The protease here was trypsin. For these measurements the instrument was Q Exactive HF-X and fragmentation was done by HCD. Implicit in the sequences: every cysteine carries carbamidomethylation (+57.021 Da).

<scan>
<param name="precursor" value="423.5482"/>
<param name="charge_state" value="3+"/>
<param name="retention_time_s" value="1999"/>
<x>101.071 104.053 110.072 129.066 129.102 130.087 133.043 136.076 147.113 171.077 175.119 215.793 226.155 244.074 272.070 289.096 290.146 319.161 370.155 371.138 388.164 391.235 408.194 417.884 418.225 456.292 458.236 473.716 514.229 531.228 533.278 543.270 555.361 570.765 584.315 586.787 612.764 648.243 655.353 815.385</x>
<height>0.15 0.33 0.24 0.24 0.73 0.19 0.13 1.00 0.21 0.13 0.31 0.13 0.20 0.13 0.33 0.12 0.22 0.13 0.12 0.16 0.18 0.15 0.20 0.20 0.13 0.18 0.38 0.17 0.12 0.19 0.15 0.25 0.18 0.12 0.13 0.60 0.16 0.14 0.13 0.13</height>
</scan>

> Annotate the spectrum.
175.119 [y1+ +R] | 290.146 [y2+ +D] | 514.229 [y8++] | 570.765 [y9++ +I] | 104.053 [M immonium] | 136.076 [Y immonium]

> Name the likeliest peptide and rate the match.
KIEAYMKDDR
Reliability: 99%
Lower-ranked matches: n/a

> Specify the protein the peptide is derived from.
Inositol-tetrakisphosphate 1-kinase (Itpk1, Q8BYN3), residues 115 to 124.